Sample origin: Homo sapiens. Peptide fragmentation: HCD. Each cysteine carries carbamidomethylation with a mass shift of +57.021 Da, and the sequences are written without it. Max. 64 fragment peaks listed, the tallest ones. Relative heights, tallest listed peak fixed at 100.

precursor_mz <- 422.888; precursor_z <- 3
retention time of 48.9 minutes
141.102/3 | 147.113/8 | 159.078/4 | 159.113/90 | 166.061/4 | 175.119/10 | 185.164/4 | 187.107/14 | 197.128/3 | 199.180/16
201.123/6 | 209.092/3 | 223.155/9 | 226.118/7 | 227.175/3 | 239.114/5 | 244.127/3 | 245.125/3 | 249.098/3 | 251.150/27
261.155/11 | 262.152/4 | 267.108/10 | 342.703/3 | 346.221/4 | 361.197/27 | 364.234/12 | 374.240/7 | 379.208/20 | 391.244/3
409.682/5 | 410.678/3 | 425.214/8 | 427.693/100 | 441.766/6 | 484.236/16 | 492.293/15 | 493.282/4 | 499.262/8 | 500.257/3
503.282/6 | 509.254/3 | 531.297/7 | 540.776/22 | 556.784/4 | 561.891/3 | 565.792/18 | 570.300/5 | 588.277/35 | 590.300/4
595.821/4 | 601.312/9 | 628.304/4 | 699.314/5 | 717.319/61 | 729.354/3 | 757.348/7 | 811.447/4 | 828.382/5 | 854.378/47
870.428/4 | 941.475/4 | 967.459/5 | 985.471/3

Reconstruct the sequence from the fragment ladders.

The precursor's neutral mass is 1265.642 Da, given m/z 422.888 and charge 3+.

y ladder, starting at 19.018 for water plus a proton, read from the C-terminus:
y1 175.119: +156.101 = R
y2 262.152: +87.033 = S
y3 425.214: +163.062 = Y
y4 588.277: +163.063 = Y
y5 717.319: +129.042 = E
y6 854.378: +137.059 = H
y7 967.459: +113.081 = L/I
Remaining mass between the last y ion and MH+: 299.19 = residues not identified by this step

Sequence with mass gaps: <gap 299.19>LHEYYSR. I and L are not distinguished.

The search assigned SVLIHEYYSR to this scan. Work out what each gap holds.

299.19 = SVL (calculated 299.185)
The peptide's calculated mass is 1265.640 Da.

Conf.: 99%
Fragment matches:
y1: 175.119
y2: 262.152
y3: 425.214
y4: 588.277
y5: 717.319
y6: 854.378
y6++: 427.693
y7: 967.459
y7++: 484.236
y8++: 540.776
b2: 187.107
y2-NH3: 245.125
y5-H2O: 699.314
a2: 159.113
internal LI-CO: 199.180
internal IH-CO: 223.155
internal LI: 227.175
internal HE-CO: 239.114
internal HE-H2O: 249.098
internal IH: 251.150
internal HE: 267.108
internal LIH: 364.234